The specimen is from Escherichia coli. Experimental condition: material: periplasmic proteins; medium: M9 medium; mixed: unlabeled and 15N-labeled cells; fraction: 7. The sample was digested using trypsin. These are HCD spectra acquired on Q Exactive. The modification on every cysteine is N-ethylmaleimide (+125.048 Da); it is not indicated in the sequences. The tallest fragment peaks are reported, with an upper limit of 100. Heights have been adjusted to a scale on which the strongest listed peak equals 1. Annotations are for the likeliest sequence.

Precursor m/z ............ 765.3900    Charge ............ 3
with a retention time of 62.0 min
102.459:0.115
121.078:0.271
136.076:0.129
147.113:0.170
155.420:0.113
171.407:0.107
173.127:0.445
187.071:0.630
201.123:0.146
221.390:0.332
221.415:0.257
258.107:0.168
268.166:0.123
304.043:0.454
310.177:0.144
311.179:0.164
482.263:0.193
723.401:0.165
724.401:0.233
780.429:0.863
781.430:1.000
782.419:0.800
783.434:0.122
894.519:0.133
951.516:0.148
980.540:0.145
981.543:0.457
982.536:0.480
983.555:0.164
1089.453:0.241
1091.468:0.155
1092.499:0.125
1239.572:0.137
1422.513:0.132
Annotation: y1+ +K 147.113; y2+ +Y 310.177; y4+ +TA 482.263; y7+ +GAI 723.401; y8+ +G 780.429; y10+ +SL 980.540; b2+ +GE 187.071; b3+ +A 258.107; Y immonium 136.076
Proposed peptide: GEATADAAQSDALLSLGGAITAYK, probable
Share of listed intensity explained: 28%; Cleavages seen: 8 of 23; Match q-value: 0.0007; Protein: Iron uptake system component EfeO (efeO, Q8XAS6); Order taken from the database: G1-E2, T4-L14, S15-L16, G18-I20, T21-A22